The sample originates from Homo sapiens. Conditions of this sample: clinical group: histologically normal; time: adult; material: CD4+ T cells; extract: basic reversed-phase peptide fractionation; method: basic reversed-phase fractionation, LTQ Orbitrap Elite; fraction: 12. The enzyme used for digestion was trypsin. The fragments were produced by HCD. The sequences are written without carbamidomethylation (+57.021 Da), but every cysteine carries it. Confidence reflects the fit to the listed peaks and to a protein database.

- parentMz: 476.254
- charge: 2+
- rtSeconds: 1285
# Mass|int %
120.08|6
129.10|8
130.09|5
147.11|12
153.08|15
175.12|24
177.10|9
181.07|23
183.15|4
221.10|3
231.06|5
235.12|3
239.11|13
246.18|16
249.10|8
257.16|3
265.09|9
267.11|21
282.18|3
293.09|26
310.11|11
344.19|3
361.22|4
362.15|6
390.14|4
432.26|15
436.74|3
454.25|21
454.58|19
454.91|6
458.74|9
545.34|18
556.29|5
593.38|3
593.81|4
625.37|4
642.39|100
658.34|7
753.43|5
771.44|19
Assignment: [+43.0058]-HEPIASVR, probability 99%
Cleavages seen: 6 of 7
Species: Homo sapiens
Measured neutral mass: 950.493 Da
Assigned peaks:
  153.08 a1+
  175.12 y1+
  181.07 b1+
  257.16 y2-NH3+
  282.18 internal PIA
  310.11 b2+
  344.19 y3-NH3+
  361.22 y3+
  432.26 y4+
  545.34 y5+
  625.37 y6-NH3+
  642.39 y6+
  753.43 y7-H2O+
  771.44 y7+